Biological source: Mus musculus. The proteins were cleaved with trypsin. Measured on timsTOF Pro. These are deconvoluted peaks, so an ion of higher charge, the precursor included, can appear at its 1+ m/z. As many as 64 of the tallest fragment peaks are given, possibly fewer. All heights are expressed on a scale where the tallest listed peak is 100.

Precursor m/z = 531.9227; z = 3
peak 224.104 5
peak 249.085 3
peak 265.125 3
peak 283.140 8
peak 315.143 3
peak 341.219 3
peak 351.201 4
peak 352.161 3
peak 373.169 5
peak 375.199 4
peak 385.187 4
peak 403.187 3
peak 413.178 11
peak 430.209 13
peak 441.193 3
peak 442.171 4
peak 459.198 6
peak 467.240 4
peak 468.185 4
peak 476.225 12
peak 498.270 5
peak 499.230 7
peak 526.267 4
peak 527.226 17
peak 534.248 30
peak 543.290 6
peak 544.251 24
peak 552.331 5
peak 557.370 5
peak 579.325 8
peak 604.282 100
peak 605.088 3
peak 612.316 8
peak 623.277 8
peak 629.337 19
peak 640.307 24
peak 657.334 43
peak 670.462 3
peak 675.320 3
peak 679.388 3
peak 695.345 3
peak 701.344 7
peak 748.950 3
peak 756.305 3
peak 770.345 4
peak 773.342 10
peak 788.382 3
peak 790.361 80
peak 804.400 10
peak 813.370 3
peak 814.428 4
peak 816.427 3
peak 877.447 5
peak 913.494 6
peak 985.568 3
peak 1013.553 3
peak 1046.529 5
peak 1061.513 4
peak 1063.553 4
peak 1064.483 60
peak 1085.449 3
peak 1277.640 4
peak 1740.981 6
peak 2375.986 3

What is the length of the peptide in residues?
Residues: 13.

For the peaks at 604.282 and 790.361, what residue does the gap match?
A difference of 186.079 is observed; it matches tryptophan (W), residue mass 186.079.

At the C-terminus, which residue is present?
The residue is arginine (R).

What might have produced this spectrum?
NPAFNLFWAGWDR
How sure: secure, 99%
Other possibilities: none

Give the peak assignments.
b3-H2O at 265.13; b3 at 283.14; internal WAG at 315.14; internal FNL at 375.20; b4-NH3 at 413.18; b4 at 430.21; y3-NH3 at 459.20; y3 at 476.23; b5-NH3 at 527.23; internal PAFNL at 543.29; b5 at 544.25; y5 at 604.28; a6 at 629.34; b6-NH3 at 640.31; b6 at 657.33; y6-NH3 at 773.34; y6 at 790.36; b7 at 804.40; b9 at 1061.51

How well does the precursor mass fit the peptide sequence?
The theoretical value, m/z 531.9248, yields a relative error of -3.9 ppm.

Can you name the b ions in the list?
b3, b4, b5, b6, b7 and b9.

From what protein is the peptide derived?
Protease 1 (P15636, Achromobacter lyticus), residues 329 to 341.